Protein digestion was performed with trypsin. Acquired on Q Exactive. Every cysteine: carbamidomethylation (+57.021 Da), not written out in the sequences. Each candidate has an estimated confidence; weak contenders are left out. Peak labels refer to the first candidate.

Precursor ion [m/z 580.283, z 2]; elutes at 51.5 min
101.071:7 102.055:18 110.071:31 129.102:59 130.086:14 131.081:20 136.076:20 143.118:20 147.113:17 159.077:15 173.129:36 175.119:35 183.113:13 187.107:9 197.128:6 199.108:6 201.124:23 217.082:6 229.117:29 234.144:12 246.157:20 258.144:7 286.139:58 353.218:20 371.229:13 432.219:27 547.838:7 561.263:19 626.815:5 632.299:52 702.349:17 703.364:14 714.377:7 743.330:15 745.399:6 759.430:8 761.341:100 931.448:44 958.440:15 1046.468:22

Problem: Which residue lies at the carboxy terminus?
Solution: Arginine [R].

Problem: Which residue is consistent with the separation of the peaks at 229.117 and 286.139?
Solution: Gap of 57.022 observed, consistent with residue mass 57.021 for glycine (G).

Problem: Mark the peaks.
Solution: 175.12 = y1 +R; 246.16 = y2 +A; 432.22 = y4 +GE; 561.26 = y5 +E; 632.30 = y6 +A; 761.34 = y7 +E; 931.45 = y9 +GI; 1046.47 = y10 +D; 229.12 = b2 +LD; 286.14 = b3 +G; 743.33 = y7-H2O; 201.12 = a2; 258.14 = a3; 102.06 = E immonium

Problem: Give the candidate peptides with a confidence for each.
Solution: LDGIEAEGEAR
Est. probability: 99%

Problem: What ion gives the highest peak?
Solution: m/z 761.341 is assigned as y7, that is, the last 7 residues (EAEGEAR), charge 1+.